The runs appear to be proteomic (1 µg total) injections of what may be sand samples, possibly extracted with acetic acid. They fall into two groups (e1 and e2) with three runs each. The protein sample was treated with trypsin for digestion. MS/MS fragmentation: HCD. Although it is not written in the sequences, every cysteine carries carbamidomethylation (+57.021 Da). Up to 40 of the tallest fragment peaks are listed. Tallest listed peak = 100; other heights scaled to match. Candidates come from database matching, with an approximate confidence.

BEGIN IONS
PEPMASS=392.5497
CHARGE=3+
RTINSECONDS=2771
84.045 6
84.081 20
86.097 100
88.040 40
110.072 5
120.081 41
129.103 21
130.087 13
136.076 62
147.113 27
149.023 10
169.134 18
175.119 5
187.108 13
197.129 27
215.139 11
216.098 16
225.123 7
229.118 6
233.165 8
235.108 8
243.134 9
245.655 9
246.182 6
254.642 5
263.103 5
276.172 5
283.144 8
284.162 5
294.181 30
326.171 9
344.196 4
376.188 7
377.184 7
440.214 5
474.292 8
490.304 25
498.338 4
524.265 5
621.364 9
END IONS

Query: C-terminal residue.
Lysine, i.e. K.

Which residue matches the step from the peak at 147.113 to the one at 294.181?
The gap is 147.068, which matches phenylalanine (F), residue mass 147.068.

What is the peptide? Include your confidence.
ELTNIDPVFK
Probability: 0.99

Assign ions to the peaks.
E-H2O immonium 84.05, K-NH3 immonium 84.08, L/I immonium 86.10, D immonium 88.04, F immonium 120.08, y1-H2O 129.10, y1-NH3 130.09, y1 147.11, y3++ 197.13, a2 215.14, int. TN 216.10, b2-H2O 225.12, int. ID 229.12, b2 243.13, y4++ 245.66, y2-H2O 276.17, y2 294.18, b3-H2O 326.17, int. PVF 344.20, b4-H2O 440.21, y4 490.30

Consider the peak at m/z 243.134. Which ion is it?
m/z 243.134 corresponds to b2, i.e. the first 2 residues (EL), charge 1+.

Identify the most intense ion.
Ion L/I immonium is the peak at m/z 86.097: the immonium ion of leucine or isoleucine.